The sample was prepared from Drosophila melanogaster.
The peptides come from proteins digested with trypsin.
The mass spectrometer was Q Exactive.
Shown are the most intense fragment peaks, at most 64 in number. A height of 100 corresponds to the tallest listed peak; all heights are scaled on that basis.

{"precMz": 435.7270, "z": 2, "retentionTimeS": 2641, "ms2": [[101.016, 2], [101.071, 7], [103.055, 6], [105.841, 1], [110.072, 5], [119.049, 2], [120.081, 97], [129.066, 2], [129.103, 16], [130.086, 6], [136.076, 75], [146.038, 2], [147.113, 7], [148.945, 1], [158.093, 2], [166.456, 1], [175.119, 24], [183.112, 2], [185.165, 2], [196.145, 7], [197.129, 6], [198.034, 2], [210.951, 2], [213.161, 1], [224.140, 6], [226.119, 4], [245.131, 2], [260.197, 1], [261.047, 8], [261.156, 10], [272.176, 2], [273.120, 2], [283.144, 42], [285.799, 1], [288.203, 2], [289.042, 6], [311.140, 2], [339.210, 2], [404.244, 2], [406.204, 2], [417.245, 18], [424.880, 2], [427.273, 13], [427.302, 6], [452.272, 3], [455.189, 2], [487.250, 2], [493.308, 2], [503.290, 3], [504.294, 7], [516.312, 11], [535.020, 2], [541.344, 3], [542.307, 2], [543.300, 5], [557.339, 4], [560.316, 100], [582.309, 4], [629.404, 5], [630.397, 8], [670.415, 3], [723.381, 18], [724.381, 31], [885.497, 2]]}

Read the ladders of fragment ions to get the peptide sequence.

Charge 2+ and m/z 435.7270 put the neutral mass of the precursor at 869.439 Da.

y fragments, read from the C-terminus, starting with one water and one proton (19.018):
y1 175.119: +156.101 = R
y2 288.203: +113.084 = L/I
y4 503.290: +215.087 = a gap, perhaps N + T, or Q + S
y5 560.316: +57.026 = G
y6 723.381: +163.065 = Y
Last y -> MH+ (whole peptide): 147.07 = F

Reading from the N-terminal end, the b series starts at a proton (1.007):
b2 311.140: +310.133 = a gap, perhaps F + Y
b4 455.189: +144.049 = a gap, perhaps G + S
Delta mass, final b ion to full peptide (MH+ minus water): 397.25 = an unresolved gap

From b 455.189, y 503.290 and the neutral mass: 87.03 = S
From b 455.189, y 288.203 and the neutral mass: 128.06 = Q

The sequence assigned to this spectrum is FYGSQLR, and its computed mass is 869.440 Da. The mass differences alone cannot distinguish L from I.

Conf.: secure, 99%
Interpreted peaks:
101.071,imm Q
120.081,imm F
136.076,imm Y
158.093,y1-NH3
175.119,y1
273.120,internal-GSQ
283.144,a2
288.203,y2
311.140,b2
455.189,b4
503.290,y4
542.307,y5-H2O
560.316,y5
723.381,y6